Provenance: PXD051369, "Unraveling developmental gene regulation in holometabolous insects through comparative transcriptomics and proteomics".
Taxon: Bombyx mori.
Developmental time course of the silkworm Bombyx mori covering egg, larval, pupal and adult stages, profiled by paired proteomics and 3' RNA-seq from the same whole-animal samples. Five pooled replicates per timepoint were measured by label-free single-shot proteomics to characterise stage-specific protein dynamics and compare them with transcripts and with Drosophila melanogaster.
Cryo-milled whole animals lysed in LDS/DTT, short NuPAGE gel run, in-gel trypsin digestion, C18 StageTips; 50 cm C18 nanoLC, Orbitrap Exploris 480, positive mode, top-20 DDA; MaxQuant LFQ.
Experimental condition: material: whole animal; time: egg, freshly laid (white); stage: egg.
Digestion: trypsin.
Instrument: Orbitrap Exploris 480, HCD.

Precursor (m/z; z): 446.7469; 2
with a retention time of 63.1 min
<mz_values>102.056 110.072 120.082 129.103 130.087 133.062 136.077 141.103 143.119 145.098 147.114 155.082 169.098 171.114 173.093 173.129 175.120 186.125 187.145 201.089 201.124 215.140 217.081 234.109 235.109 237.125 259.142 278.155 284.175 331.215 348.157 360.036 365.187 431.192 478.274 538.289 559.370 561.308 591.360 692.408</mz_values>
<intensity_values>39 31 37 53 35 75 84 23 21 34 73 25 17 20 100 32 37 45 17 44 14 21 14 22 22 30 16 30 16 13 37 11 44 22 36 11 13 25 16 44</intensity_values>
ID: AETLLSMK
Confidence: 99%
Runners-up: n/a
Modifications: none
Molecular formula: C38H69N9O13S
Calculated mass: 891.4736 Da
Error: +6.4 ppm
Backbone bonds with an ion: 6 of 7
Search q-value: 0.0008
Order not shown by the fragments: A1-E2
Peak assignments: 147.114 (y1), 278.155 (y2), 365.187 (y3), 478.274 (y4), 591.360 (y5), 692.408 (y6), 201.089 (b2), 129.103 (y1-H2O), 130.087 (y1-NH3), 173.093 (a2), 102.056 (E immonium)